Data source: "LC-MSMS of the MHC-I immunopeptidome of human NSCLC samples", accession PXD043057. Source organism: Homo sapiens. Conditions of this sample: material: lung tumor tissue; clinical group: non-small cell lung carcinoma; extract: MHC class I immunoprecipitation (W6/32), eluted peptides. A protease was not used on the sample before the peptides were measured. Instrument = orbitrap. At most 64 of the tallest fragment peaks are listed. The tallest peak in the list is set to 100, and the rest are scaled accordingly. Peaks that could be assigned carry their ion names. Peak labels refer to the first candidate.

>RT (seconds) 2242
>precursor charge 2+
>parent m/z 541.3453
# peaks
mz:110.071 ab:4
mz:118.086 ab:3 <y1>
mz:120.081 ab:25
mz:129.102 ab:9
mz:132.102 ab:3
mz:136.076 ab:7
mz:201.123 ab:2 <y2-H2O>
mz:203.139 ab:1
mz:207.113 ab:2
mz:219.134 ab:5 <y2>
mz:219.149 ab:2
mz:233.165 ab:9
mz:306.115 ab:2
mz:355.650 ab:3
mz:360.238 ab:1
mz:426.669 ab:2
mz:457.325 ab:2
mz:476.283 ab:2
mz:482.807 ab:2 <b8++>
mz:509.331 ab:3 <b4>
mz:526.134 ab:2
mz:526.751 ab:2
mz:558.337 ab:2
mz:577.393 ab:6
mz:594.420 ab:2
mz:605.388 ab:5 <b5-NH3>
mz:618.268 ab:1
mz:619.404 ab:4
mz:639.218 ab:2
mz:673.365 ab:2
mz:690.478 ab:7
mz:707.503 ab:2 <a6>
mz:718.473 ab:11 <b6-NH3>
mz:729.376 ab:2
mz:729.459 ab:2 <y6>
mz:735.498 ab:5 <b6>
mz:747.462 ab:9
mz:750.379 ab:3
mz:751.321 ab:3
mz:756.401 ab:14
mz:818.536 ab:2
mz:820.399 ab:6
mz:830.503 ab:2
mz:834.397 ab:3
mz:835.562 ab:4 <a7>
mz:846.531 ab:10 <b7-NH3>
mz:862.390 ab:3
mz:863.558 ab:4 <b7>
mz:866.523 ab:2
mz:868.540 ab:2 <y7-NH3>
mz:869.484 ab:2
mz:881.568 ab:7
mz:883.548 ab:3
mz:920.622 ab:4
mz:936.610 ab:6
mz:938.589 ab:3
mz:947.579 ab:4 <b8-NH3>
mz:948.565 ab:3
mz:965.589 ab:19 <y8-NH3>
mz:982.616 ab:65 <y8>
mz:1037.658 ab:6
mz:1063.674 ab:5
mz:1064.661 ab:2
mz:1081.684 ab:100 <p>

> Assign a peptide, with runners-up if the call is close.
* VPRRILQTV | firm, 99%

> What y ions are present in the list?
y1, y2, y6 and y8.

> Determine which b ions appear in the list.
b4, b6, b7 and b8.

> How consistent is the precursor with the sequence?
We calculate m/z 541.3457, so the error is -0.7 ppm.